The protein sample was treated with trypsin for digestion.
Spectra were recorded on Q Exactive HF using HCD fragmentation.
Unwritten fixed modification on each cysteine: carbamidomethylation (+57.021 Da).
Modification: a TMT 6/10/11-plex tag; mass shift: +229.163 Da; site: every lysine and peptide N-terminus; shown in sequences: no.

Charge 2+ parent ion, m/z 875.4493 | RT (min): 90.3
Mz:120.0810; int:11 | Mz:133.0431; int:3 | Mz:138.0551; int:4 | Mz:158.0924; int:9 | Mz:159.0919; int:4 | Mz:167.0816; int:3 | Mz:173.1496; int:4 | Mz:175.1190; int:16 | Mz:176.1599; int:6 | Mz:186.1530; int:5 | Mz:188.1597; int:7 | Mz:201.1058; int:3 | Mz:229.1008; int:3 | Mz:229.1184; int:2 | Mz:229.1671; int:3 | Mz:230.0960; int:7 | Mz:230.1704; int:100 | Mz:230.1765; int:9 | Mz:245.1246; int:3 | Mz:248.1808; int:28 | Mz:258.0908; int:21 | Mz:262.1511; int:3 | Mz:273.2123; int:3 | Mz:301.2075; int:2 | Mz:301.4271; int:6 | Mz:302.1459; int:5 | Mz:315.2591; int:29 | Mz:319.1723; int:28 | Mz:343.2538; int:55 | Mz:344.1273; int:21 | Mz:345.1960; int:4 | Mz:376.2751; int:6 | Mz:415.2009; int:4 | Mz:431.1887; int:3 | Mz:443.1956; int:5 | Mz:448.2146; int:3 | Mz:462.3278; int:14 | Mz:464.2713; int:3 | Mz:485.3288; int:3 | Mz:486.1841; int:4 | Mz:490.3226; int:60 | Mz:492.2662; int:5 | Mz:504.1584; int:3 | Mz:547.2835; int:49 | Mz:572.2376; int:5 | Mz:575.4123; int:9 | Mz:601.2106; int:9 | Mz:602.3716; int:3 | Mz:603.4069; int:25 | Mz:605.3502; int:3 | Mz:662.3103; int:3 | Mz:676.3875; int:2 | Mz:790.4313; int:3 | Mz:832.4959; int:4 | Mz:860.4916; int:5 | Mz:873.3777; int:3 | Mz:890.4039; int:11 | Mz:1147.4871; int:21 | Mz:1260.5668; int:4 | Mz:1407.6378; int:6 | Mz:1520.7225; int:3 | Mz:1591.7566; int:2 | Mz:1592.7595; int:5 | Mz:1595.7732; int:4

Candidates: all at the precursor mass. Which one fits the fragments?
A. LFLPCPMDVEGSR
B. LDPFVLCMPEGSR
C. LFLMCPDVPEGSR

Option: A; peptide: LFLPCPMDVEGSR.

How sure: 0.99
Fragment matches: 230.1704 is cleaved tag; 490.3226 is b2; 343.2538 is b1; 547.2835 is y5; 315.2591 is a1; 319.1723 is y3; 603.4069 is b3; 344.1273 is int(PMD); 1147.4871 is y10; 258.0908 is int(PC); 175.1190 is y1; 462.3278 is a2; 890.4039 is y8; 120.0810 is imm(F); 575.4123 is a3; 158.0924 is y1-NH3; 601.2106 is int(PCPMD); 230.0960 is int(PC-CO); 1407.6378 is y12; 860.4916 is b5; 302.1459 is y3-NH3; 443.1956 is int(PMDV); 572.2376 is int(PMDVE); 486.1841 is int(PCPM); 1260.5668 is y11; 832.4959 is a5; 873.3777 is y8-NH3; 662.3103 is y6; 245.1246 is y2-NH3; 262.1511 is y2; 201.1058 is int(PM-CO); 448.2146 is y4; 133.0431 is imm(C(cam)); 504.1584 is int(CPMD); 229.1008 is int(PM); 431.1887 is y4-NH3; 229.1184 is int(VE)